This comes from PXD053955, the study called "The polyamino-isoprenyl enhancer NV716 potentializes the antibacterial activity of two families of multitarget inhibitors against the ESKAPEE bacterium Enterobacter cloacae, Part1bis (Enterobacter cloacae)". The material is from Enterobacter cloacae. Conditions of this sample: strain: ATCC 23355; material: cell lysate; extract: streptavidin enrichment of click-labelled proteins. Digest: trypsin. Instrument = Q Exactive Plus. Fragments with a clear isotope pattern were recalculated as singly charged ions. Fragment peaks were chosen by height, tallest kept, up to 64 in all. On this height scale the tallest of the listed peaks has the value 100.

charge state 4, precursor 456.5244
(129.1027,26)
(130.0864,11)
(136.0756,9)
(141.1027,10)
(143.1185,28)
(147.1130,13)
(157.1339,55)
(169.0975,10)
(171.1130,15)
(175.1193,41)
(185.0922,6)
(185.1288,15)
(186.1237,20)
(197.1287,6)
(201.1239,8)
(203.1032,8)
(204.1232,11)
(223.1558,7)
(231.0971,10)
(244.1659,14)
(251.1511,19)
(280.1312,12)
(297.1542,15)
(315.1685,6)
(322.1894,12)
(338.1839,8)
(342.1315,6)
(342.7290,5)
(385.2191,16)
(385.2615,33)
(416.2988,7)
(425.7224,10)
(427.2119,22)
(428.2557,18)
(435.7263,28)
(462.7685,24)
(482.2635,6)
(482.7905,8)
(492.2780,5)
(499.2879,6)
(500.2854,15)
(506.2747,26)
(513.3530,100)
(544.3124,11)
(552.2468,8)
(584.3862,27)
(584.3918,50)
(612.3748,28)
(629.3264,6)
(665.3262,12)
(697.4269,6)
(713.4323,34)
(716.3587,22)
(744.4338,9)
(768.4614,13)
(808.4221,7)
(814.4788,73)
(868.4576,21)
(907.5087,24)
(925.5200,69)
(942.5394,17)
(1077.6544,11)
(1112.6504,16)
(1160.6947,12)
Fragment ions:
* 175.12 = y1
* 416.30 = y3
* 513.35 = y4
* 584.39 = y5
* 713.43 = y6
* 814.48 = y7
* 942.54 = y8
* 1112.65 = y10
* 185.13 = b2
* 499.29 = b4
* 612.37 = b5
* 768.46 = b7
* 925.52 = y8-NH3
* 462.77 = y8-H2O++
* 482.26 = b4-NH3
* 157.13 = a2
* 141.10 = int. AP-CO
* 143.12 = int. GL-CO
* 169.10 = int. AP
* 171.11 = int. GL
* 203.10 = int. TE-CO
* 231.10 = int. TE
* 297.15 = int. EK(cam)-H2O
* 315.17 = int. EK(cam)
* 428.26 = int. LEK(cam)
Candidates:
* ALEK(cam)IVGLQTEAPLKR (long shot, 25%)
* (cam)-ALEKIVGLQTEAPLKR (long shot, 25%)
* ALE(cam)KIVGLQTEAPLKR (long shot, 25%)